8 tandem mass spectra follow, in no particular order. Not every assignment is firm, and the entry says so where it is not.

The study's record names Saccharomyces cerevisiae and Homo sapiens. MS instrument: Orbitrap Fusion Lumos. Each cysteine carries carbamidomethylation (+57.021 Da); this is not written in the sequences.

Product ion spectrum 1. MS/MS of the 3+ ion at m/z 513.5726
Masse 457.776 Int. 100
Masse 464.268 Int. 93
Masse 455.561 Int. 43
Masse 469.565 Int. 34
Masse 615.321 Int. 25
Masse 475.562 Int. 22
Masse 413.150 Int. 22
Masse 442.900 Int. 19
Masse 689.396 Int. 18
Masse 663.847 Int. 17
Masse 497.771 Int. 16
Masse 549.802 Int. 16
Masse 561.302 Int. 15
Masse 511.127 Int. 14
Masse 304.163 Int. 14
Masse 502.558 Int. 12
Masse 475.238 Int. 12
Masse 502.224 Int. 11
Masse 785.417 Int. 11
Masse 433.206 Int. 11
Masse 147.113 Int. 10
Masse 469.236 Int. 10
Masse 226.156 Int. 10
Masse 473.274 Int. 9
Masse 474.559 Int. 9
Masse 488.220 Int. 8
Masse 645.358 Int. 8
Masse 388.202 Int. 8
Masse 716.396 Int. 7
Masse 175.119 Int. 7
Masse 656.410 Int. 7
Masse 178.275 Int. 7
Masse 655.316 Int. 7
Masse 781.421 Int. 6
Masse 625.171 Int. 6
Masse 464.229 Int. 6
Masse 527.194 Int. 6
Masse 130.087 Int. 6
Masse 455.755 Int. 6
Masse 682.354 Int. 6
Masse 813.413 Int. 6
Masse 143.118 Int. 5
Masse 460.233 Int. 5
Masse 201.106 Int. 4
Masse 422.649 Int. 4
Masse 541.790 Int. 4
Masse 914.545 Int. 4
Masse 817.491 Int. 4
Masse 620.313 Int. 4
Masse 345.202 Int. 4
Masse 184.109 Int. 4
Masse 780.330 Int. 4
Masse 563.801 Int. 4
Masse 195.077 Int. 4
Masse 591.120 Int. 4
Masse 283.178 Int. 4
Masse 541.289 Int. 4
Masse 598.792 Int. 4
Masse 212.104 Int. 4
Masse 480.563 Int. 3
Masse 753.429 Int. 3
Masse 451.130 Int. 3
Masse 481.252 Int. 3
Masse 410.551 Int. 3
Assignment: NPMS[Phospho]DPKKKEER
Certainty: 0.99
Calculated mass: 1537.6960 Da
Matched intensity: 39%
Peaks accounted for: [(175.119, "y1"), (184.109, "a2"), (195.077, "b2-NH3"), (212.104, "b2"), (304.163, "y2"), (345.202, "y5(2+)"), (433.206, "y3"), (457.776, "y7(2+)"), (475.562, "y11(3+)"), (511.127, "PMS[Phospho]D internal"), (527.194, "b5-H3PO4"), (549.802, "y9-H3PO4(2+)"), (561.302, "y4"), (598.792, "y9(2+)"), (615.321, "y10-H3PO4(2+)"), (625.171, "b5"), (663.847, "y11-H3PO4(2+)"), (689.396, "y5"), (817.491, "y6"), (914.545, "y7")]

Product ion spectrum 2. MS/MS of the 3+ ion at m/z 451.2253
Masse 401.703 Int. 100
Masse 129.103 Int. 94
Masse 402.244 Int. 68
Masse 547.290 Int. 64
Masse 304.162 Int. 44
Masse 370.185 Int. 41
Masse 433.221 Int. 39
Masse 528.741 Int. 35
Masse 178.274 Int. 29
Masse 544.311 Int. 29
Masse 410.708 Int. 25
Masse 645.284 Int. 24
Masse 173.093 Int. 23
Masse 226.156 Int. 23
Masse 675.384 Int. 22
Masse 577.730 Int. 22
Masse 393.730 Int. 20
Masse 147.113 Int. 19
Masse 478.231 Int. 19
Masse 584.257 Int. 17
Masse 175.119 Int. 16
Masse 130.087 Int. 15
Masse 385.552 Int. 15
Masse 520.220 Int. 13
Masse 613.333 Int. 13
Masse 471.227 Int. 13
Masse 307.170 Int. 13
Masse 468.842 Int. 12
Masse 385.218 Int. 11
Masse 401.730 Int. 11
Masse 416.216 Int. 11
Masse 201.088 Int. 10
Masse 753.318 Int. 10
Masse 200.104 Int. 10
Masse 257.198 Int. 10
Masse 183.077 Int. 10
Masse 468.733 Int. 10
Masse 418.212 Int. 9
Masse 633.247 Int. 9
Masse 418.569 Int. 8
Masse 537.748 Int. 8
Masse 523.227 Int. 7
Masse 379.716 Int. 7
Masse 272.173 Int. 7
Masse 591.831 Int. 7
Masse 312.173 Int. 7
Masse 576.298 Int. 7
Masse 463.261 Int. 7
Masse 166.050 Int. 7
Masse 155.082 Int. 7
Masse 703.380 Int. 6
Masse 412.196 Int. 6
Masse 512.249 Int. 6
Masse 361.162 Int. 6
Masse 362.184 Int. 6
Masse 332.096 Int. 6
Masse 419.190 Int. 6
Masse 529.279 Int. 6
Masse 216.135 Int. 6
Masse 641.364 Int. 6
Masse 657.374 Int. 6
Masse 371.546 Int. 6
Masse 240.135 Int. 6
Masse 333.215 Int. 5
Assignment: AEKSPKS[Phospho]PNSVK
Certainty: 0.99
Calculated mass: 1350.6544 Da
Matched intensity: 26%
Peaks accounted for: [(129.103, "y1-H2O"), (130.087, "y1-NH3"), (147.113, "y1"), (173.093, "a2"), (183.077, "b2-H2O"), (201.088, "b2"), (307.170, "y6-H3PO4(2+)"), (333.215, "y3"), (416.216, "b4"), (418.569, "p-H3PO4(3+)"), (463.261, "y9-H3PO4(2+)"), (468.733, "y8(2+)"), (512.249, "y9(2+)"), (544.311, "y5"), (576.298, "y10(2+)"), (591.831, "y11-H3PO4(2+)"), (613.333, "y6-H3PO4"), (641.364, "b6")]

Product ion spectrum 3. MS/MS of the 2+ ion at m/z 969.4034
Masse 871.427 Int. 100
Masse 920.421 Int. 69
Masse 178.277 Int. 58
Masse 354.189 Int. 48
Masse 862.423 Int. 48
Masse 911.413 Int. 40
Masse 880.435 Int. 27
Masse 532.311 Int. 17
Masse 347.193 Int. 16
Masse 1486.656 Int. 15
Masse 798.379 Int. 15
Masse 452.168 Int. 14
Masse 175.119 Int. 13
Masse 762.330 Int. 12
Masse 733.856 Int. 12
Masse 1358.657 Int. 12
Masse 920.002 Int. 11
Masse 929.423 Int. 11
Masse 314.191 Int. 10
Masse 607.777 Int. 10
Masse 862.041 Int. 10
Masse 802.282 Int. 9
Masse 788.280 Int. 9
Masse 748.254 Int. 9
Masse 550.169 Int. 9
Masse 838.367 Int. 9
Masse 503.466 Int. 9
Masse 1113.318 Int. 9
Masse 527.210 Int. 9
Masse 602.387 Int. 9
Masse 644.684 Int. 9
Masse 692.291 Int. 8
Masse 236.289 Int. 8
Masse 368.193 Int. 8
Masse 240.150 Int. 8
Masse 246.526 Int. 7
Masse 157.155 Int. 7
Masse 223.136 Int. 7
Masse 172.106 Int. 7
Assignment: none found

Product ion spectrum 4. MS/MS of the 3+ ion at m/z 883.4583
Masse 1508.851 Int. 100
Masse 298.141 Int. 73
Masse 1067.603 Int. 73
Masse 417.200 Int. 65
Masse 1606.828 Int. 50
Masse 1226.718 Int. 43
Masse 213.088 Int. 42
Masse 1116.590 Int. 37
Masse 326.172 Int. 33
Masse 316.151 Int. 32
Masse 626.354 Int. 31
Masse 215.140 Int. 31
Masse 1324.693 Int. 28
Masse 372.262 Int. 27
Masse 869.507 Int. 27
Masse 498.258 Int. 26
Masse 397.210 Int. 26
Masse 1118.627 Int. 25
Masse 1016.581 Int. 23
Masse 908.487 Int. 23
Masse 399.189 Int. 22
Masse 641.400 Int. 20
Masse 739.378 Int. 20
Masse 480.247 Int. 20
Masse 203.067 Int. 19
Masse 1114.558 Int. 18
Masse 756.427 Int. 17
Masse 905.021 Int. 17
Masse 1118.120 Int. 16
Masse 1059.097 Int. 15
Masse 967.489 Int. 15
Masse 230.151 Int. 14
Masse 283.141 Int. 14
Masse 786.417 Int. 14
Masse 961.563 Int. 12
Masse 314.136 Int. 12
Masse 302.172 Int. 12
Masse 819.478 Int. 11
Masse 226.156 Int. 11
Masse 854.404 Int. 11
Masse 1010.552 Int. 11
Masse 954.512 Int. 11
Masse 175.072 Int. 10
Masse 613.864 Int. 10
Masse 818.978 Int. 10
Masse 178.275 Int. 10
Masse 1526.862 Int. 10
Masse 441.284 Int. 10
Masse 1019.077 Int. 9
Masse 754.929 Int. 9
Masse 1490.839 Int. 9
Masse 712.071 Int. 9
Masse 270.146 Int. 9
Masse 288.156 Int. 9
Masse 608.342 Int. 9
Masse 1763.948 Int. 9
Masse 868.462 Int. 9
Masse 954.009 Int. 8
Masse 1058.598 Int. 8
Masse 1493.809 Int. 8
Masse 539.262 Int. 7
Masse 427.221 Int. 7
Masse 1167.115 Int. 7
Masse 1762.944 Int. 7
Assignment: DSITPDIATKPGQPLFLDSIS[Phospho]PKK
Certainty: 0.98
Calculated mass: 2647.3510 Da
Matched intensity: 88%
Peaks accounted for: [(175.072, "a2"), (203.067, "b2"), (213.088, "PD internal"), (215.140, "IT internal"), (226.156, "KP internal"), (230.151, "TK internal"), (283.141, "PGQ internal"), (288.156, "a3"), (298.141, "b3-H2O"), (302.172, "SIT internal"), (314.136, "TPD internal"), (316.151, "b3"), (326.172, "PDI internal"), (372.262, "y3"), (397.210, "PDIA internal"), (399.189, "b4-H2O"), (417.200, "b4"), (427.221, "ITPD internal"), (441.284, "y4-H3PO4"), (498.258, "PDIAT internal"), (539.262, "y4"), (613.864, "y11-H3PO4(2+)"), (626.354, "PDIATK internal"), (641.400, "y6-H3PO4"), (739.378, "y6"), (754.929, "y14-H3PO4(2+)"), (756.427, "y7-H3PO4"), (818.978, "y15-H3PO4(2+)"), (819.478, "y15-H3PO4(2+) 13C"), (854.404, "y7"), (869.507, "y8-H3PO4"), (905.021, "y17-H3PO4(2+)"), (954.009, "y17(2+)"), (954.512, "y17(2+) 13C"), (961.563, "y18-H3PO4(2+)"), (967.489, "y8"), (1010.552, "y18(2+)"), (1016.581, "y9-H3PO4"), (1019.077, "y19-H3PO4(2+)"), (1067.603, "y20-H3PO4(2+)"), (1114.558, "y9"), (1116.590, "y20(2+)"), (1118.120, "y21-H3PO4(2+)"), (1118.627, "y21-H3PO4(2+) 13C"), (1167.115, "y21(2+)"), (1226.718, "y11-H3PO4"), (1324.693, "p(2+)"), (1508.851, "y14-H3PO4"), (1606.828, "y14")]

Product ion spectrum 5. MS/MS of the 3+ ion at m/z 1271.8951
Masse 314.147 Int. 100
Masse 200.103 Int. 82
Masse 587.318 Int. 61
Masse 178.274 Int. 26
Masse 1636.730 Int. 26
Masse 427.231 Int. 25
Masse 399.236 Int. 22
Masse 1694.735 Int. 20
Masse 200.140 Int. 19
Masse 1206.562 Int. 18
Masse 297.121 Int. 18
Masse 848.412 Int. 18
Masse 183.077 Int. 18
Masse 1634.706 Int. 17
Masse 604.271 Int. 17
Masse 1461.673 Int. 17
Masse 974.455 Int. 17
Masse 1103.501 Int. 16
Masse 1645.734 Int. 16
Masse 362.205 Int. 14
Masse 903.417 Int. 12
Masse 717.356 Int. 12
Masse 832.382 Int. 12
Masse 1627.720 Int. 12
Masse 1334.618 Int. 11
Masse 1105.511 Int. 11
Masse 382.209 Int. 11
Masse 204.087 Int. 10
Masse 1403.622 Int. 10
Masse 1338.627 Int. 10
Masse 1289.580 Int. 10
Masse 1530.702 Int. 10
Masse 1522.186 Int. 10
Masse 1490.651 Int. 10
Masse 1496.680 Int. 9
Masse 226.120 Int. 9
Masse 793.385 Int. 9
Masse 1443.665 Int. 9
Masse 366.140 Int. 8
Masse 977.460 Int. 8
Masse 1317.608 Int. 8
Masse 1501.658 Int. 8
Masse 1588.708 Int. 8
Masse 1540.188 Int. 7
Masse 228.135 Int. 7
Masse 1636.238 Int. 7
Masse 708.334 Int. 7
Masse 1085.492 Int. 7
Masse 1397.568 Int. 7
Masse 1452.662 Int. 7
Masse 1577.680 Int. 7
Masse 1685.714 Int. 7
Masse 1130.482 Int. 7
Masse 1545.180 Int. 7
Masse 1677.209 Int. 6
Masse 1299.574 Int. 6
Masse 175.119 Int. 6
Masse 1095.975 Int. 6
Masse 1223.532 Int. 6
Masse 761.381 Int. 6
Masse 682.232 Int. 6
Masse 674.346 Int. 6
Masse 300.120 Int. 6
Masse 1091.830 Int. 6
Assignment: none found

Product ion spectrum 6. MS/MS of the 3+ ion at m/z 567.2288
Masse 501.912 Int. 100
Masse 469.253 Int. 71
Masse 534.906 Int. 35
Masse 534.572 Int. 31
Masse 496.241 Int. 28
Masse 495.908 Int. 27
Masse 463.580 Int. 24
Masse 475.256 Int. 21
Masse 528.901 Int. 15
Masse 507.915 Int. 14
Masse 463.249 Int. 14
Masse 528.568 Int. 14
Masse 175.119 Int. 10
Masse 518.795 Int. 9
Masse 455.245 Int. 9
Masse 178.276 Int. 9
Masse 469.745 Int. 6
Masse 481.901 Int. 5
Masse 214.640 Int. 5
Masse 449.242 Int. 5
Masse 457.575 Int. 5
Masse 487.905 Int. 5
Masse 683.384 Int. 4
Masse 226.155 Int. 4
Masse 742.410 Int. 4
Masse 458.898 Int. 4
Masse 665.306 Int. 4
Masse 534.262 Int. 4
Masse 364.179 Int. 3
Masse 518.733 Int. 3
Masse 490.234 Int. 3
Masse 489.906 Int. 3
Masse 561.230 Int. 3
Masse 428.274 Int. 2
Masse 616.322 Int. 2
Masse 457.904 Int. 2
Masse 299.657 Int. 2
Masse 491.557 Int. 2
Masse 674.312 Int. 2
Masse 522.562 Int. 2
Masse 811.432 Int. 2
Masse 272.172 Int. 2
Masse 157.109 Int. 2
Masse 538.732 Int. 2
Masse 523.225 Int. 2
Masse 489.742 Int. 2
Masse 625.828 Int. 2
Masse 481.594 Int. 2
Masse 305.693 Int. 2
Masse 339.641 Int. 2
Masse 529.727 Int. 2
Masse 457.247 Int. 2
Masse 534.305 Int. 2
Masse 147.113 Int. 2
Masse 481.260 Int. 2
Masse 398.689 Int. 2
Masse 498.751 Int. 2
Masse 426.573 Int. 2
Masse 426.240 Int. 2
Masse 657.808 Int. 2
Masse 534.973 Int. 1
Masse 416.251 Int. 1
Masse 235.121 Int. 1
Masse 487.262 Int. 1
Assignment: no reliable match

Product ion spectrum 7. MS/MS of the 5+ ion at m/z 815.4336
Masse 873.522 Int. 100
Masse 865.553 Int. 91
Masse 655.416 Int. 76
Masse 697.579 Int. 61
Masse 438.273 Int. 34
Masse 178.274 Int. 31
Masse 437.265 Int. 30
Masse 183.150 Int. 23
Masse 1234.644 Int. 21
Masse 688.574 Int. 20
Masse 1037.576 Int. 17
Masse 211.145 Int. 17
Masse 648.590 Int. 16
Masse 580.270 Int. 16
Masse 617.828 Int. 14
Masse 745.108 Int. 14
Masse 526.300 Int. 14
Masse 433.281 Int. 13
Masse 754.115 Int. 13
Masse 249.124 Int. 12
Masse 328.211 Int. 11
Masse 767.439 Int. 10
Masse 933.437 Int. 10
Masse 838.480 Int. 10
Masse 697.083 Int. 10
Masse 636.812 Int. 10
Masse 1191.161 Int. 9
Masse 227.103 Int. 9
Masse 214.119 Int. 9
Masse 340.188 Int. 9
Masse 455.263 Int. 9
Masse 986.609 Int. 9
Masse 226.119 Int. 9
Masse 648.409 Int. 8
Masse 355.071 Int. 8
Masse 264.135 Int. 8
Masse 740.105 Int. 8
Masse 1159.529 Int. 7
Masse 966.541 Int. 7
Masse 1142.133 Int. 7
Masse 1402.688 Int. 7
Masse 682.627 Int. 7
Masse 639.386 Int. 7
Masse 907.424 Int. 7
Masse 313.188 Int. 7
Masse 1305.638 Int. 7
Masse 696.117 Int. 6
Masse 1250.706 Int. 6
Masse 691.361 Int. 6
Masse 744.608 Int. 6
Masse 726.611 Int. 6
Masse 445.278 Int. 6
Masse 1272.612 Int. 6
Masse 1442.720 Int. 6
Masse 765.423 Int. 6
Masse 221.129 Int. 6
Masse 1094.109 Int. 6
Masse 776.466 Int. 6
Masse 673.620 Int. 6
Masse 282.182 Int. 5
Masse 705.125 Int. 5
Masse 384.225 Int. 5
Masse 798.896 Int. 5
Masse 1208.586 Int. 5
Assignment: no peptide assigned

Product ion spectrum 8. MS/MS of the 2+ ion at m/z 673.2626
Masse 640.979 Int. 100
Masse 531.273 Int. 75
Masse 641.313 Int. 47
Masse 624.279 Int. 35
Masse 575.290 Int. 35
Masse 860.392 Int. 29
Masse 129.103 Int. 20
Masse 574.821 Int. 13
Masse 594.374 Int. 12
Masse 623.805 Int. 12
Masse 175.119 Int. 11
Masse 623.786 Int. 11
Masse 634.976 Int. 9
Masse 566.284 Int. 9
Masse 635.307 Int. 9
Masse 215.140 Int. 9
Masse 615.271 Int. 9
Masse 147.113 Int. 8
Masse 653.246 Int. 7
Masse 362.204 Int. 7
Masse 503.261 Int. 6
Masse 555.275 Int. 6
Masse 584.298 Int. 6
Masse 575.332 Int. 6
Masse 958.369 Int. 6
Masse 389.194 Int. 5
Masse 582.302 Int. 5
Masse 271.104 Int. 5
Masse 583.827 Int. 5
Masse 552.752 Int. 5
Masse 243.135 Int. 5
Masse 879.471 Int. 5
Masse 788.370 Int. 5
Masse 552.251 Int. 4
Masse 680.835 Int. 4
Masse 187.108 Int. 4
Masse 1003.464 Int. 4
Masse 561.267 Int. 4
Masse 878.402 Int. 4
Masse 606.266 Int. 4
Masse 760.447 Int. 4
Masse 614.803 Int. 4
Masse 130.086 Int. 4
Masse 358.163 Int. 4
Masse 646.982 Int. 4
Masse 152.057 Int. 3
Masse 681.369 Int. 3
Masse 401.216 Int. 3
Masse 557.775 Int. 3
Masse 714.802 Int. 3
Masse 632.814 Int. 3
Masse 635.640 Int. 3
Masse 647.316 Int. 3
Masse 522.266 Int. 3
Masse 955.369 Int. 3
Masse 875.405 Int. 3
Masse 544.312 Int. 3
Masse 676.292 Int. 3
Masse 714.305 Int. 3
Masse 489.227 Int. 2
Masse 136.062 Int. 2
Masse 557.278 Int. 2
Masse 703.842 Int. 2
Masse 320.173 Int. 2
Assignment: not identified